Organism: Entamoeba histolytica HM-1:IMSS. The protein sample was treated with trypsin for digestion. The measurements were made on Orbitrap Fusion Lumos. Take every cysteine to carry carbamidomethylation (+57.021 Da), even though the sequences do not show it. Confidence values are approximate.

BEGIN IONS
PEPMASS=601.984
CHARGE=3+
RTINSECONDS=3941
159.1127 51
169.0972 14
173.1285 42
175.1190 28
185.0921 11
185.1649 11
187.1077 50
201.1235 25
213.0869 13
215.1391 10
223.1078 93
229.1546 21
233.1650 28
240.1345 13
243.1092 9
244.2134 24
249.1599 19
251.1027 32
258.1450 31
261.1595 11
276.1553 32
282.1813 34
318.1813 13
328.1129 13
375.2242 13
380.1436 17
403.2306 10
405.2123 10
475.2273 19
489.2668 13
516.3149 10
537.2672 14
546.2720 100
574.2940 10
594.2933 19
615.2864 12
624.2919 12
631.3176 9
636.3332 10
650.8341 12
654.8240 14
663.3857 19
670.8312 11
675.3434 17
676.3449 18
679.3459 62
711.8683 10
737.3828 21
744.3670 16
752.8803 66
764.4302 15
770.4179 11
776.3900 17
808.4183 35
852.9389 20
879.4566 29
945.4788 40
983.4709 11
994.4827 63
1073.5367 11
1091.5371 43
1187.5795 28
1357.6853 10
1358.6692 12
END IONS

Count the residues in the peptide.
Length: 16 residues.

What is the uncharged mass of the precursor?
Computed: 1802.930 Da. Method: (m/z − 1.00728) × 3.

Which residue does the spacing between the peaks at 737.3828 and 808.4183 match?
gap=71.0355; residue=alanine (A); residue mass=71.0371

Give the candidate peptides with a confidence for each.
* VSLFGINQHATFNVEK (0.99)

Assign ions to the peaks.
a2+: 159.11
b2-H2O+: 169.10
internal-SL-CO: 173.13
b2+: 187.11
internal-SL: 201.12
internal-LF-CO: 233.17
internal-NQ: 243.11
y2-H2O+: 258.15
internal-LF: 261.16
y2+: 276.16
b3-H2O+: 282.18
internal-LFG: 318.18
y3+: 375.22
internal-SLFG: 405.21
y4+: 489.27
y9++: 537.27
y10++: 594.29
y5+: 636.33
y11++: 650.83
y12-NH3++: 670.83
y12++: 679.35
y6+: 737.38
y13-NH3++: 744.37
y13++: 752.88
y7+: 808.42
y15++: 852.94
y8+: 945.48
y9+: 1073.54
y10+: 1187.58
y12+: 1357.69
Probably co-isolated: IPDDTFILDR (2+, m/z 602.81): y1+ 175.12, y3+ 403.23, y4+ 516.31, y5+ 663.39, y6+ 764.43, y7+ 879.46, y8+ 994.48, y9+ 1091.54